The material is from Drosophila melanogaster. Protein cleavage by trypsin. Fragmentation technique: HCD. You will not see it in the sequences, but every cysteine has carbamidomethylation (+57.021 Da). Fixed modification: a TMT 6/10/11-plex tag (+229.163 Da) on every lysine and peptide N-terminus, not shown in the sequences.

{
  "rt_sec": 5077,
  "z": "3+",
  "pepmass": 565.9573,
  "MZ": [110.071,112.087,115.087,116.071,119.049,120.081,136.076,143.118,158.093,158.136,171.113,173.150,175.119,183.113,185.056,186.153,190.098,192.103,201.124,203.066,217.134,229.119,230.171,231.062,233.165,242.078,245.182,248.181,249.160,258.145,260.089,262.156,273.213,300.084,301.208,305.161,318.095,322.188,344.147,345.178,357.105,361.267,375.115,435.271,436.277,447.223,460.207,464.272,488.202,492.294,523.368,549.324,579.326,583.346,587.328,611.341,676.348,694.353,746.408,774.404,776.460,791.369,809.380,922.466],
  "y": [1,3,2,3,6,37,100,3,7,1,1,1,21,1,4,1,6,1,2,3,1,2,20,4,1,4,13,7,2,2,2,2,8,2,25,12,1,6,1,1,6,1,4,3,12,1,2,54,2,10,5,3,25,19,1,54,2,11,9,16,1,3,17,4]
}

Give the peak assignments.
* 175.119 = y1 +R
* 322.188 = y2 +F
* 435.271 = y3 +I
* 492.294 = y4 +G
* 579.326 = y5 +S
* 694.353 = y6 +D
* 809.380 = y7 +D
* 922.466 = y8 +L
* 301.208 = b1 +A
* 464.272 = b2 +Y
* 611.341 = b3 +F
* 774.404 = b4 +Y
* 158.093 = y1-NH3
* 305.161 = y2-NH3
* 676.348 = y6-H2O
* 791.369 = y7-H2O
* 273.213 = a1
* 436.277 = a2
* 583.346 = a3
* 746.408 = a4
* 143.118 = internal-GI-CO
* 171.113 = internal-GI
* 185.056 = internal-DS-H2O
* 201.124 = internal-LD-CO
* 203.066 = internal-DS
* 229.119 = internal-LD
* 231.062 = internal-DD
* 242.078 = internal-DSG-H2O
* 258.145 = internal-SGI
* 260.089 = internal-DSG
* 300.084 = internal-DDS-H2O
* 318.095 = internal-DDS
* 344.147 = internal-LDD
* 375.115 = internal-DDSG
* 112.087 = immonium R-NH3
* 120.081 = immonium F
* 136.076 = immonium Y
* 230.171 = cleaved tag

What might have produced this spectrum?
AYFYLDDSGIFR (99%)

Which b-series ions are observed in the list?
b1, b2, b3 and b4.

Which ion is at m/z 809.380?
mz=809.380; ion=y7; description=the last 7 residues (DDSGIFR), charge 1+